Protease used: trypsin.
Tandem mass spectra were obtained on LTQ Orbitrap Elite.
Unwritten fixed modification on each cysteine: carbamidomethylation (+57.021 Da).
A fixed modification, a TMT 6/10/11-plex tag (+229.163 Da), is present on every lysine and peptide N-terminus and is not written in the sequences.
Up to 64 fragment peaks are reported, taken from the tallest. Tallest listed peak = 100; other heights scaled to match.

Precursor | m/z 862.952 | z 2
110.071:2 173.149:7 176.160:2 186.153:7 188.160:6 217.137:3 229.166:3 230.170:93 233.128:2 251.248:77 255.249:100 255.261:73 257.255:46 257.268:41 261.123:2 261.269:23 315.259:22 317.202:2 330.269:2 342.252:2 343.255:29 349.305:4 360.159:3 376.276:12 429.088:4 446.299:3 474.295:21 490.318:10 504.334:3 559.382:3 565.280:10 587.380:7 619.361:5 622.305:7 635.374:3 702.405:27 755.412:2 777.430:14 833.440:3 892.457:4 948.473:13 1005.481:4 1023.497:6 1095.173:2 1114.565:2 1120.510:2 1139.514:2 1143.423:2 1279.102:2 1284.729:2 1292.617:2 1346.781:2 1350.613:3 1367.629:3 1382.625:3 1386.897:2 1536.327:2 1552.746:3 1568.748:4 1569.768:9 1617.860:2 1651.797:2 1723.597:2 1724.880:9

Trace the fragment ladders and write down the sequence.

Given a precursor m/z of 862.952 and a charge of 2+, the neutral mass equals 1723.889 Da.

Reading the y ions from the C-terminus, with water plus a proton (19.018) as the start:
y1 376.276: +357.258 = K(+229.16)
y2 490.318: +114.042 = N
y3 619.361: +129.043 = E
y5 777.430: +158.069 = a gap, perhaps A + S, or G + T
y6 892.457: +115.027 = D
y7 1023.497: +131.040 = M
From the last y ion up to MH+: 701.40 = an unread stretch

The b series is read from the N-terminus and starts from a proton (1.007):
b1 343.255: +342.248 = L/I with the terminal +229.16
b2 474.295: +131.040 = M
b3 587.380: +113.085 = L/I
b4 702.405: +115.025 = D
b5 833.440: +131.035 = M
b6 948.473: +115.033 = D

These steps get as far as LMLDMD{158.069}ENK, leaving the gaps open. Read L as L or I.

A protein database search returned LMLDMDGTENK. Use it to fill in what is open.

158.069: GT, 158.069 by calculation
Whole peptide: calculated 1723.889 Da, measured 1723.889.

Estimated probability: 0.99
Ion assignments: 376.28 -> y1 | 490.32 -> y2 | 619.36 -> y3 | 777.43 -> y5 | 892.46 -> y6 | 1023.50 -> y7 | 343.26 -> b1 | 474.30 -> b2 | 587.38 -> b3 | 702.41 -> b4 | 833.44 -> b5 | 948.47 -> b6 | 1120.51 -> y8-H2O | 315.26 -> a1 | 446.30 -> a2 | 559.38 -> a3 | 360.16 -> internal-MLD | 230.17 -> whole tag